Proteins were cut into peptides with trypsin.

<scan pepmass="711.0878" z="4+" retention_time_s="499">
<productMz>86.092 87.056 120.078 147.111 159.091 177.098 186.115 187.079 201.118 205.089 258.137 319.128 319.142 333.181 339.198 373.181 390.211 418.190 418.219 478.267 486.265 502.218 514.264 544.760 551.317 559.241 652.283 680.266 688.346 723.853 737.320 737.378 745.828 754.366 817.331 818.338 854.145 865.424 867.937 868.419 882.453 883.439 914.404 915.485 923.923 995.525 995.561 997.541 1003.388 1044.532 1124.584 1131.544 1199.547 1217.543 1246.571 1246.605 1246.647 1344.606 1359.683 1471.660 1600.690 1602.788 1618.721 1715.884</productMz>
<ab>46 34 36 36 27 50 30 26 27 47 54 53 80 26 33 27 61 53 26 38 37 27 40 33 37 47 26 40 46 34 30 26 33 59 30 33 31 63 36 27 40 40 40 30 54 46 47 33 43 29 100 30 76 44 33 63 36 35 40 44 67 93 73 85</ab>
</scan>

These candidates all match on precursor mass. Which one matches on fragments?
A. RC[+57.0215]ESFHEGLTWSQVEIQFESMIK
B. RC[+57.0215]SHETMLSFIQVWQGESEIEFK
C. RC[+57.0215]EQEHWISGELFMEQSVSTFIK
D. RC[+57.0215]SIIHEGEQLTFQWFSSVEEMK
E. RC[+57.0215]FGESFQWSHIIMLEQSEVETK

A.

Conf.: near certain, 99%
Peaks accounted for: 120.078 is immonium F; 147.111 is y1+; 159.091 is immonium W; 418.190 is a3+; 478.267 is y4+; 737.320 is b12-NH3++; 745.828 is b12++; 754.366 is y6+; 817.331 is b6+; 865.424 is y7-NH3+; 882.453 is y7+; 923.923 is b15++; 995.525 is y8+; 1003.388 is b8+; 1124.584 is y9+; 1199.547 is b10-H2O+; 1217.543 is b10+; 1600.690 is b13-H2O+; 1618.721 is b13+
Likely interfering peptide: GFNVIGVSIDSEQVHFAWK, charge 3, m/z 711.70; its peaks: 319.142 is b3+; 915.485 is y7+; 1044.532 is y8+; 1602.788 is y14+; 1715.884 is y15+